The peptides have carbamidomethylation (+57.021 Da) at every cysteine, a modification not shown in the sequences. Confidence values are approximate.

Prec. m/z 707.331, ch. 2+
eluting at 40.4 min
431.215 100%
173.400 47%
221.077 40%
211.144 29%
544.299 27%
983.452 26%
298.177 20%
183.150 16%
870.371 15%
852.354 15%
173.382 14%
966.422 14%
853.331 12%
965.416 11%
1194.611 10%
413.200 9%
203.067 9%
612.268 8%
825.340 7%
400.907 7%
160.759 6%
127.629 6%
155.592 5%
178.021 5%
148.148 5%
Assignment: NGSLDYGYLPLSD, very likely
Mods: none; Formula: C63H92N14O23; Theoretical neutral mass: 1412.6460 Da; Matched intensity: 72%; Cleavages seen: 3 of 12; Source protein: Bacterial extracellular solute-binding protein (FEAC_02050, A0A0D8FX36); Location: 296-308; Precursor neutral mass: 1412.647 Da; Order not shown by the fragments: N1-Y8, P10-L11, S12-D13
Labelled peaks:
431.215 100% y4
173.400 47% ?
221.077 40% y2
211.144 29% int. LP
544.299 27% y5
983.452 26% b9
298.177 20% int. PLS
183.150 16% int. LP-CO
870.371 15% b8
852.354 15% b8-H2O
173.382 14% ?
966.422 14% b9-NH3
853.331 12% b8-NH3
965.416 11% ?
1194.611 10% ?
413.200 9% y4-H2O
203.067 9% y2-H2O
612.268 8% ?
825.340 7% ?
400.907 7% ?
160.759 6% ?
127.629 6% ?
155.592 5% ?
178.021 5% ?
148.148 5% ?

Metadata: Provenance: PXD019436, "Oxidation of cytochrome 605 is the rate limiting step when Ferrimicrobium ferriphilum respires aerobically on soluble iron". The sample was prepared from Ferrimicrobium acidiphilum DSM 19497. The study asks which respiratory proteins let the acidophilic actinobacterium Ferrimicrobium acidiphilum oxidise extracellular ferrous iron, combining in situ absorbance kinetics on intact cells with genomic and proteomic analysis. For the proteome, a single cell pellet was digested and fractionated offline into 12 fractions, each analysed by LC-MS/MS. Experimental condition: run type: fraction series; strain: DSM 19497; material: cells; fraction: basic reverse phase fraction 08. Cleaved with trypsin. The measurements used Orbitrap Fusion as the mass spectrometer and HCD for fragmentation.